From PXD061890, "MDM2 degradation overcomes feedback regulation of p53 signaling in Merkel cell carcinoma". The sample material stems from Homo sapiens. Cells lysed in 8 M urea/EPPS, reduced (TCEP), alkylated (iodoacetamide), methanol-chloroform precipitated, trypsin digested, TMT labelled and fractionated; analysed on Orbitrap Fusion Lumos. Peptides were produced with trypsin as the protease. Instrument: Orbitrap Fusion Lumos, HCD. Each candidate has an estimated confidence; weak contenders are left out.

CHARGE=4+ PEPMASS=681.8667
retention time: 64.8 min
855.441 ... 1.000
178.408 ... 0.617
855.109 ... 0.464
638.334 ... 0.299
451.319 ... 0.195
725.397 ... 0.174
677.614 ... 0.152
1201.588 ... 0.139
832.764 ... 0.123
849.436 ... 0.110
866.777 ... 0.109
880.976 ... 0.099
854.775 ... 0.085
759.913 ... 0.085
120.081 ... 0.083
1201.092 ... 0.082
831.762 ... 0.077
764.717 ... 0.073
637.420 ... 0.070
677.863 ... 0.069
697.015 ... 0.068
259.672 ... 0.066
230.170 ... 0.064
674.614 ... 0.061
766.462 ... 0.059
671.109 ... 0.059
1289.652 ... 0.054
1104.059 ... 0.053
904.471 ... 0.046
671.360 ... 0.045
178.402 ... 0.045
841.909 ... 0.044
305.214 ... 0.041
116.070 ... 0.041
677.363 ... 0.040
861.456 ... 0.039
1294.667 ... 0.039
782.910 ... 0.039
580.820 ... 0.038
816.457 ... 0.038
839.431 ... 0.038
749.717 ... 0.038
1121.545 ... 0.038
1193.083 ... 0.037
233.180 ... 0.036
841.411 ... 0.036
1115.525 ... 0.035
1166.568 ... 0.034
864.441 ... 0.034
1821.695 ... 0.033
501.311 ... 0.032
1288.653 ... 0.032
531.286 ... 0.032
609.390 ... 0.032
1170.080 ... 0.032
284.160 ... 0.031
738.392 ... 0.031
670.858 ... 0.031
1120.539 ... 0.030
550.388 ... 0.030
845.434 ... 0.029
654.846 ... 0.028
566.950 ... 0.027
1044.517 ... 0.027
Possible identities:
1) [TMTpro]-GRPGSGTSGVDSLSNFIESVK[TMTpro] with a sodium ion in place of a proton (+21.982 Da) (unlocalised) - 90%
Source protein: RNA-binding protein 12B (RBM12B, Q8IXT5)
Neutral mass: 2723.438 Da
Fragment ions: y1+ +K[TMTpro] at 451.32; y2+ +V at 550.39; y3+ +S at 637.42; y10++ at 725.40; y11++ +D at 782.91; y14++ +SGV at 904.47; y19++ at 1104.06; b2++ +[TMTpro]-GR at 259.67; b6+ at 816.46; b9++ +TSG at 531.29; b10++ +V at 580.82; b11++ +D at 638.33; b13++ +SL at 738.39; b18++ at 1044.52; b2-NH3+ at 501.31; precursor-H2O++++ at 677.36; precursor-NH3++++ at 677.61; imm. F at 120.08; cleaved tag at 305.21; precursor-NH3++++ iso1 at 677.86